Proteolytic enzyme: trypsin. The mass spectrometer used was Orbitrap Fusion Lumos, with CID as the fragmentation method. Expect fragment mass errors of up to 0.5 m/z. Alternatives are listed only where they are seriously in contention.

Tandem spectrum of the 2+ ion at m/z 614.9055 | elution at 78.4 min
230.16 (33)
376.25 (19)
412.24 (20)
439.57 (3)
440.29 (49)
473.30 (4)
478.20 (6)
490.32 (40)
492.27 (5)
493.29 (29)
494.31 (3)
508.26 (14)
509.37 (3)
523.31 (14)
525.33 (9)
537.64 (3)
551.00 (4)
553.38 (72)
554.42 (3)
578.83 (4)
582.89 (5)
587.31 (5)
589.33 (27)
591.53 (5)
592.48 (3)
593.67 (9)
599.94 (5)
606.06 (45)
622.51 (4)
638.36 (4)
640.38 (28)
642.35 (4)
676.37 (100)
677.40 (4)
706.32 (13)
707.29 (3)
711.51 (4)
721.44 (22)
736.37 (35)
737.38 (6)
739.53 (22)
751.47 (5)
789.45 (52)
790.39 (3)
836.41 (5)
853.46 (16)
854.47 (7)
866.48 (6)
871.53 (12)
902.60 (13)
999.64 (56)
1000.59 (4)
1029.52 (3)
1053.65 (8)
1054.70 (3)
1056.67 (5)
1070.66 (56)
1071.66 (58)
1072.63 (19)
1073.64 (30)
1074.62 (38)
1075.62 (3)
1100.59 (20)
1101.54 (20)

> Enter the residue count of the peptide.
Number of residues: 7.

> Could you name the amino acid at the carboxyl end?
Lysine [K].

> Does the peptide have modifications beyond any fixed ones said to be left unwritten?
Yes, report a TMT 6/10/11-plex tag on the N-terminus and a TMT 6/10/11-plex tag on K7.

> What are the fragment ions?
376.25 → y1
490.32 → y2
589.33 → y3
676.37 → y4
789.45 → y5
902.60 → y6
440.29 → b2
553.38 → b3
640.38 → b4
739.53 → b5
853.46 → b6
473.30 → y2-NH3
622.51 → b4-H2O
721.44 → b5-H2O
836.41 → b6-NH3
412.24 → a2
525.33 → a3
711.51 → a5
606.06 → p-H2O++
554.42 → b3 isotope
677.40 → y4 isotope
790.39 → y5 isotope
854.47 → b6 isotope

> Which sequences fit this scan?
{"(+229.16)-PLLSVNK(+229.16)": "confident, 99%"}

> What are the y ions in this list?
y1, y2, y3, y4, y5 and y6.

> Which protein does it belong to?
Ataxin-2-like protein (ATXN2L, Q8WWM7), residues 671 to 677.